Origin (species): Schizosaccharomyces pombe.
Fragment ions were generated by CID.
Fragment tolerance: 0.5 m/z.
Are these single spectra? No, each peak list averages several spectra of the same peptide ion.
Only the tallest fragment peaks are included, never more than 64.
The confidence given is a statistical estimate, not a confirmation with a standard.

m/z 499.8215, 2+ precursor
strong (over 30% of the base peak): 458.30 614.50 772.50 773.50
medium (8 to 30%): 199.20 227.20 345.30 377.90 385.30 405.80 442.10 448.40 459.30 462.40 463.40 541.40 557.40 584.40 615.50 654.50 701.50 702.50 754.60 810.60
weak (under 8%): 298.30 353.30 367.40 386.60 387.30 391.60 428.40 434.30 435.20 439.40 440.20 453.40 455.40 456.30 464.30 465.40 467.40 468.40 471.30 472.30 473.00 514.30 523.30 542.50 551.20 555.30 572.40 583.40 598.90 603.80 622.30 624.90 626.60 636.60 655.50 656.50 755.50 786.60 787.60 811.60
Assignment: LIASGVIRLG, probability 99%
Modifications: none | Molecular formula: C45H83N13O12 | Theoretical neutral mass: 997.6284 Da | Backbone bonds with an ion: 8 of 9 | Protein: Heat shock protein sti1 homolog (sti1, Q9USI5)
Fragment annotation: y3 345.30; y4 458.30; y5 557.40; y6 614.50; y7 701.50; y8 772.50; b2 227.20; b3 298.30; b4 385.30; b6 541.40; b7 654.50; b8 810.60; b8 2+ 405.80; b9 2+ 462.40; y8-H2O 754.60; y8-H2O 2+ 377.90; b6-H2O 523.30; a2 199.20; y4 isotope 459.30; y6 isotope 615.50; y7 isotope 702.50; y8 isotope 773.50; b8 isotope 811.60